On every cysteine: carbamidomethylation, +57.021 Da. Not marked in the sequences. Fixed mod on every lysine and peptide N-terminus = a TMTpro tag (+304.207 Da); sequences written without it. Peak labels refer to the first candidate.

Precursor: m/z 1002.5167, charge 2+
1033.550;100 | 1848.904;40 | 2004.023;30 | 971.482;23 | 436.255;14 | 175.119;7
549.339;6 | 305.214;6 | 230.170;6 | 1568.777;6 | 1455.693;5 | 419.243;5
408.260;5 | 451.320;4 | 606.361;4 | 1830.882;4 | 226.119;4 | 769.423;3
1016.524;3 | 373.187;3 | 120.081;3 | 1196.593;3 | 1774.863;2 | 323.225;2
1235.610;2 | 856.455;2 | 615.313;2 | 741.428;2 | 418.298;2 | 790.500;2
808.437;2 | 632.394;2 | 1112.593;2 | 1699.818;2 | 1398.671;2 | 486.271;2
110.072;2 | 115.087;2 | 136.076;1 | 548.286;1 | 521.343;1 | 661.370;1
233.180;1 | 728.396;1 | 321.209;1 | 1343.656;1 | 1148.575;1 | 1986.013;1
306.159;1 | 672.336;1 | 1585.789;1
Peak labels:
y1 175.119
y2 306.159
y3 419.243
y4 548.286
y5 661.370
y6 808.437
y8 1033.550
y9 1148.575
y10 1235.610
y11 1398.671
y12 1455.693
y13 1568.777
b1 436.255
b2 549.339
b3 606.361
b4 769.423
b5 856.455
b6 971.482
b8 1196.593
b9 1343.656
b11 1585.789
y8-NH3 1016.524
a1 408.260
a2 521.343
a4 741.428
precursor 2004.023
internal-PQ 226.119
internal-PQF 373.187
internal-PQFI 486.271
internal-PQFIE 615.313
internal-PQFIEL 728.396
imm. F 120.081
imm. Y 136.076
cleaved tag 305.214
Candidate sequences:
1. MLGYSDPQFIELMR (confidence 99%)
Mass error: +0.4 ppm; Backbone bonds with an ion: 12 of 13; Protein's organism: Python bivittatus; Precursor neutral mass: 2003.019 Da

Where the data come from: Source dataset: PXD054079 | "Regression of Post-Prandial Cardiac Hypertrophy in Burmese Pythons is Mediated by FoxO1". Sample organism: Python bivittatus. Experimental condition: material: heart ventricle tissue; mixed: pooled feeding timepoints (TMT multiplex). enzyme=trypsin. Recorded on Q Exactive HF-X. These are deconvoluted peaks, so an ion of higher charge, the precursor included, can appear at its 1+ m/z.